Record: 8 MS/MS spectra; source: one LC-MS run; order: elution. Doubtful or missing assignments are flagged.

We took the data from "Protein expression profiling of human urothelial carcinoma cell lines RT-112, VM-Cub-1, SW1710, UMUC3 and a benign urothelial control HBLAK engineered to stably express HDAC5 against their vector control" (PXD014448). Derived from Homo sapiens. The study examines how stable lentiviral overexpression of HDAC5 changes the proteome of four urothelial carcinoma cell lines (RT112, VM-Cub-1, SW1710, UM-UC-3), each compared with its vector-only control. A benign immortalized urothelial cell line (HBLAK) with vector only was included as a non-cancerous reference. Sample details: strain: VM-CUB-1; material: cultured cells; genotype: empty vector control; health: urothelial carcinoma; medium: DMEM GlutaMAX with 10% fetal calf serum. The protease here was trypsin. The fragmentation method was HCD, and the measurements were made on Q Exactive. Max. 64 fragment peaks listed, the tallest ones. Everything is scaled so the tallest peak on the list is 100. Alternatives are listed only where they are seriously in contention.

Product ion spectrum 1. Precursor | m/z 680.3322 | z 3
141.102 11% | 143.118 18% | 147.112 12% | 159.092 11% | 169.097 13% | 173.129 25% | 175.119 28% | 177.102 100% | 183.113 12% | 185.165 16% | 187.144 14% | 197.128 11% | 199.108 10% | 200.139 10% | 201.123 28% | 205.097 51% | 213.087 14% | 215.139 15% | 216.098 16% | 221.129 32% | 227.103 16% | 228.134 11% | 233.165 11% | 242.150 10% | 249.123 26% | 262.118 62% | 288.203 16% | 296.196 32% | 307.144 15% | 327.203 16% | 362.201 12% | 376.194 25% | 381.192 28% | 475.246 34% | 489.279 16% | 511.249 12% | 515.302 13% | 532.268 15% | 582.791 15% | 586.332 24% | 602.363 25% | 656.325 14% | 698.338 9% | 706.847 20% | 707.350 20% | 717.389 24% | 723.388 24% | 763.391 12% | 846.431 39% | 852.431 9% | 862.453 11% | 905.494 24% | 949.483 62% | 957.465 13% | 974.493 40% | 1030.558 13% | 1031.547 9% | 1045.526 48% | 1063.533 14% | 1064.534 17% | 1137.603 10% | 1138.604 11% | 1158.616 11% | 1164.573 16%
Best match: unassigned
Neutral mass: 2037.975 Da

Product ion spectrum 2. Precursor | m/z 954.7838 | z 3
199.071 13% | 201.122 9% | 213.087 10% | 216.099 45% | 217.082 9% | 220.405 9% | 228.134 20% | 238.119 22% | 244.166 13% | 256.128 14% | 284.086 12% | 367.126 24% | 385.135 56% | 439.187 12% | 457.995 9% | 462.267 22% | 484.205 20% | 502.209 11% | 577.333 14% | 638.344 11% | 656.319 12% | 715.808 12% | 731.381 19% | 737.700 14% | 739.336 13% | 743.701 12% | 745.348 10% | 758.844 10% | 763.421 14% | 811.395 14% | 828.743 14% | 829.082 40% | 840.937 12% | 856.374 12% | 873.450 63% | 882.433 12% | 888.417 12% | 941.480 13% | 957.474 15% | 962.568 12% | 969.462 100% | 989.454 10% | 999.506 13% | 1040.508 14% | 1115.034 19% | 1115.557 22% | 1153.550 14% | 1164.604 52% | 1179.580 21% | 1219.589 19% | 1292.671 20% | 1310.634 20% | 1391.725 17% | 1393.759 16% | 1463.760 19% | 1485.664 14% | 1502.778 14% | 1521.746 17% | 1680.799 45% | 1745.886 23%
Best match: EGDTVSQFDSIC(+57.02)EVQSDKASVTITSR as its M+3 isotope 0.85
Protein match: Lipoamide acyltransferase component of branched-chain alpha-keto acid dehydrogenase complex, mitochondrial (DBT, P11182) | Neutral mass: 2861.330 Da (M+3 peak)
Fragment matches: b3-H2O = 284.086; b4-H2O = 385.135; b5-H2O = 484.205; b5 = 502.209; y5 = 577.333; y7 = 763.421; y9 = 962.568; y18-H2O²⁺ = 989.454; y11 = 1164.604; y21²⁺ = 1179.580; y12 = 1292.671; y13 = 1391.725; y14-H2O = 1502.778; y15 = 1680.799

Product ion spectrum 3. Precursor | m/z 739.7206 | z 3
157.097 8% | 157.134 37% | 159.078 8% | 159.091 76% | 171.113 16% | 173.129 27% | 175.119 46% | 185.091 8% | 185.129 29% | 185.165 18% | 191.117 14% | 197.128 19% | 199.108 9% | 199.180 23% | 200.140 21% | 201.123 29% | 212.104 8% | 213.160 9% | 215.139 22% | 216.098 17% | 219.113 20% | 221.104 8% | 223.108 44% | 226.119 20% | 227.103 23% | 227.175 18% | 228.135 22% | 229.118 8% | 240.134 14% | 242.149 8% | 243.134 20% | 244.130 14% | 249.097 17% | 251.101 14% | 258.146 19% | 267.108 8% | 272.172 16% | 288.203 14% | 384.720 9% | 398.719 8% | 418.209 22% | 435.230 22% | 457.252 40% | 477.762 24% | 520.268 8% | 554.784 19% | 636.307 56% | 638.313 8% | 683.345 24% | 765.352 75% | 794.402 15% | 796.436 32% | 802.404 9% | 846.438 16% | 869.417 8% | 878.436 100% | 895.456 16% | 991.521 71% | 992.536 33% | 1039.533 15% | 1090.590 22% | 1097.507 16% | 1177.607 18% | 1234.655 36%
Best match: RK(+58.01)DPELWGSVLLESNPYR 0.65
Neutral mass: 2216.140 Da
Fragment matches: imm W = 159.091; y1 = 175.119; int. GSV-H2O = 226.119; int. GSV = 244.130; y3-NH3 = 418.209; y3 = 435.230; y5 = 636.307; y6 = 765.352; y7 = 878.436; y8 = 991.521; y9 = 1090.590; y10 = 1177.607; y11 = 1234.655

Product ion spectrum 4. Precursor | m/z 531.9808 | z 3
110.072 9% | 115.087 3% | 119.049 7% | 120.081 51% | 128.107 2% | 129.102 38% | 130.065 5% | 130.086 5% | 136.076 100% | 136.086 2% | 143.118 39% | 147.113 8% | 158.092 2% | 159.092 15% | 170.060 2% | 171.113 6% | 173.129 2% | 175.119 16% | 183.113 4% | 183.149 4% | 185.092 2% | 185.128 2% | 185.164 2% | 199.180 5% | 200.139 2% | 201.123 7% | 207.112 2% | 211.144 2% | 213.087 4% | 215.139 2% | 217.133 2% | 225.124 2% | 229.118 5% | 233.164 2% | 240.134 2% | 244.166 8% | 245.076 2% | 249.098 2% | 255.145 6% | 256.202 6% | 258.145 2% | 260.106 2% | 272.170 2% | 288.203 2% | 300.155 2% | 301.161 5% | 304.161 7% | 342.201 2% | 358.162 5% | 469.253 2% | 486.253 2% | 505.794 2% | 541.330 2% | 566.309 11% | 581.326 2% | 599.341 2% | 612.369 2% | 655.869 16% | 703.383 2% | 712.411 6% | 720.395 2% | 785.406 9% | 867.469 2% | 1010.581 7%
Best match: (+57.02)-ILSGRPPLGFLNPR 0.40
Neutral mass: 1592.921 Da
Fragment matches: imm F = 120.081; a1 = 143.118; y1-NH3 = 158.092; b1 = 171.113; y1 = 175.119; int. LSG-H2O = 240.134; y2-NH3 = 255.145; a2 = 256.202; int. LSG = 258.145; y2 = 272.170; int. SGR = 301.161; y9²⁺ = 505.794; y12²⁺ = 655.869; y6 = 703.383; y13²⁺ = 712.411; y9 = 1010.581

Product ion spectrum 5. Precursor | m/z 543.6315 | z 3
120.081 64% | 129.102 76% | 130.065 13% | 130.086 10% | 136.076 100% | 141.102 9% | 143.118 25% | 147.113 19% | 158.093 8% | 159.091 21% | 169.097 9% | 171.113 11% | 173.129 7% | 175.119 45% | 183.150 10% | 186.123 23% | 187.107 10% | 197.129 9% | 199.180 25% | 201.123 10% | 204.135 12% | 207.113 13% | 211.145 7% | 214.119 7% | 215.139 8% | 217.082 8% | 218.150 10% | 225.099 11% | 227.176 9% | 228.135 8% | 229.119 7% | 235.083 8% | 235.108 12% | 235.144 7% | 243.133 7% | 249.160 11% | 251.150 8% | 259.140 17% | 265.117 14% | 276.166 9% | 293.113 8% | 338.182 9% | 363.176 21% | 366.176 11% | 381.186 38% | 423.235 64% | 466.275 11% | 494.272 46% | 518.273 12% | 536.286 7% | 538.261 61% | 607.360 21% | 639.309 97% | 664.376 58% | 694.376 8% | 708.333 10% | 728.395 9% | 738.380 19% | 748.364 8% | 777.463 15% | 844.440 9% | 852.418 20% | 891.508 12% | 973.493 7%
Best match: VSH(+57.02)LLGINVTDFTR 0.50 or (+57.02)-VSHLLGINVTDFTR 0.40
Protein match: Myosin-9 (MYH9, P35579) | Neutral mass: 1627.873 Da
Fragment matches (best match): imm F = 120.081; int. LG-CO = 143.118; y1-NH3 = 158.093; b2-H2O = 169.097; int. LG = 171.113; int. VT-CO = 173.129; y1 = 175.119; int. NV-CO = 186.123; b2 = 187.107; int. LL-CO = 199.180; int. VT = 201.123; int. NV = 214.119; int. TD = 217.082; int. LL = 227.176; int. IN = 228.135; y2-NH3 = 259.140; y2 = 276.166; b3-H2O = 363.176; b3 = 381.186; y3 = 423.235; a4 = 466.275; b4 = 494.272; y4 = 538.261; b5 = 607.360; y5 = 639.309; b6 = 664.376; y6 = 738.380; b7 = 777.463; y7 = 852.418; b8 = 891.508

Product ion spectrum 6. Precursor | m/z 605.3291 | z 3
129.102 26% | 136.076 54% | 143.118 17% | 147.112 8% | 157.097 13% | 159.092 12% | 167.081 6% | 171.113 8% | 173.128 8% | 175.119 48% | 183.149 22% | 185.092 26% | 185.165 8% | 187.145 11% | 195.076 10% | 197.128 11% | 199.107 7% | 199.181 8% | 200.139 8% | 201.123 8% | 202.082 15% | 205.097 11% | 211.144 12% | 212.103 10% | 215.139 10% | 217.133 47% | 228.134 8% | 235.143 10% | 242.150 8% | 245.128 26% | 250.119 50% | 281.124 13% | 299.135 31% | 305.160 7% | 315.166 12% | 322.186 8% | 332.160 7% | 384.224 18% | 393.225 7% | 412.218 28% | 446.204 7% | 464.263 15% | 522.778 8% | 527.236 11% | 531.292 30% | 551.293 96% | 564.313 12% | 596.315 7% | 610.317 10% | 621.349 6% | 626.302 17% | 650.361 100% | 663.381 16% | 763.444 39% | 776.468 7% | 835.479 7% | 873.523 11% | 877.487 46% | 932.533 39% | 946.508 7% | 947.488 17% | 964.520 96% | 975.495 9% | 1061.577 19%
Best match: GFH(+57.02)QVPFAPIVFIER 0.25 or (+57.02)-GFHQVPFAPIVFIER 0.15
Neutral mass: 1812.965 Da
Fragment matches (best match): y1 = 175.119; b2 = 205.097; y8-NH3²⁺ = 464.263; b4 = 527.236; y4 = 564.313; b5 = 626.302; y5 = 663.381; y6 = 776.468; y7 = 873.523

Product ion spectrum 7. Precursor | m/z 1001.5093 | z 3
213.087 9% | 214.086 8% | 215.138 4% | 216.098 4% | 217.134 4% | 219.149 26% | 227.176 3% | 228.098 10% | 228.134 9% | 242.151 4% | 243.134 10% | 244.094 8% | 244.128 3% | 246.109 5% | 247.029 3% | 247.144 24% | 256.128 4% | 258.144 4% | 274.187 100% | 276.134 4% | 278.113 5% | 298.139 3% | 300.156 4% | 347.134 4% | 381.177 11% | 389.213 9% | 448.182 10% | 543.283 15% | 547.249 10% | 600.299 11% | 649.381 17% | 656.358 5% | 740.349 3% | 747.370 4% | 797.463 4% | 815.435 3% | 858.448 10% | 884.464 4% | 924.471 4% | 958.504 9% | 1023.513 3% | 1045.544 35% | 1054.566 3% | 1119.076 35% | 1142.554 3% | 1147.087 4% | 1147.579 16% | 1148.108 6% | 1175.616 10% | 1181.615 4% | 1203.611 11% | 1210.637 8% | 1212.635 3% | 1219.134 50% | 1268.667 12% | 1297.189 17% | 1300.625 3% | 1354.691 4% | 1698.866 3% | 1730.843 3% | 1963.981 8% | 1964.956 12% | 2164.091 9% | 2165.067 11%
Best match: TSGYGVSLFSSSISSEDILAVLQRDDVR as its M+1 isotope 0.90
Protein match: Collagen alpha-1(XVII) chain (COL17A1, Q9UMD9) | Neutral mass: 3001.506 Da (M+1 peak)
Fragment matches: int. IL = 227.176; b3-H2O = 228.098; int. LQ = 242.151; int. GVS = 244.128; b3 = 246.109; y2 = 274.187; int. GYG = 278.113; y3 = 389.213; b5-H2O = 448.182; b6-H2O = 547.249; y11²⁺ = 649.381; b8-H2O = 747.370; y15²⁺ = 858.448; y7-NH3 = 884.464; y17²⁺ = 958.504; y19²⁺ = 1045.544; y9-NH3 = 1054.566; y20²⁺ = 1119.076; y21²⁺ = 1175.616; y22²⁺ = 1219.134; y23²⁺ = 1268.667; y24²⁺ = 1297.189; y15-NH3 = 1698.866

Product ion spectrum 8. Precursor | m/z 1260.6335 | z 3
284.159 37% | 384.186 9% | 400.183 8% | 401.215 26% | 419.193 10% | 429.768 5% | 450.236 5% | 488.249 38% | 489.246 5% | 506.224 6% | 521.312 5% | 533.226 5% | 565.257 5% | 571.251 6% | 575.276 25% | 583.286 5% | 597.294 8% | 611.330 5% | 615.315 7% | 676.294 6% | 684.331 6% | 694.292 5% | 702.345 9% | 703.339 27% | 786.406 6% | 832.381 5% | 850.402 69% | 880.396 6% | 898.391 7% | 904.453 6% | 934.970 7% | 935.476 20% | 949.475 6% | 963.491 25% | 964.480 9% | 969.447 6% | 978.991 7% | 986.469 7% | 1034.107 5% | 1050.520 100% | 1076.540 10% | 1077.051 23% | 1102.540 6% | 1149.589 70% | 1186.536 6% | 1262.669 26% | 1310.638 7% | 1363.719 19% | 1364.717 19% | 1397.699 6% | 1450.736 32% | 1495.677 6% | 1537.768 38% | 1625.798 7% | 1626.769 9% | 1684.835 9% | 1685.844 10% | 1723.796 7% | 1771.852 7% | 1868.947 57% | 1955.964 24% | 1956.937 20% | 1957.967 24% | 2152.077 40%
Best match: TQSTFEGFAQSSLQIPVSPSFSSTLVSLFQSSPER as its M+3 isotope 0.90
Protein match: Melanoma-associated antigen C1 (MAGEC1, O60732) | Neutral mass: 3778.879 Da (M+3 peak)
Fragment matches: int. PVS = 284.159; y3-NH3 = 384.186; b4-H2O = 400.183; y3 = 401.215; int. SPSF = 419.193; y4 = 488.249; int. PSFSS = 506.224; b5 = 565.257; y5 = 575.276; int. PVSPSF = 615.315; b6-H2O = 676.294; b6 = 694.292; y6 = 703.339; y7-H2O = 832.381; y7 = 850.402; b8-H2O = 880.396; b8 = 898.391; y17²⁺ = 934.970; y17²⁺ iso1 = 935.476; y8 = 963.491; b9 = 969.447; y9 = 1050.520; y20²⁺ = 1076.540; y20²⁺ iso1 = 1077.051; y10 = 1149.589; y11 = 1262.669; y12 = 1363.719; y12 iso1 = 1364.717; y13 = 1450.736; b14-NH3 = 1495.677; y14 = 1537.768; b15 = 1625.798; y15 = 1684.835; y15 iso1 = 1685.844; y16 = 1771.852; y17 = 1868.947; y18 = 1955.964; y20 = 2152.077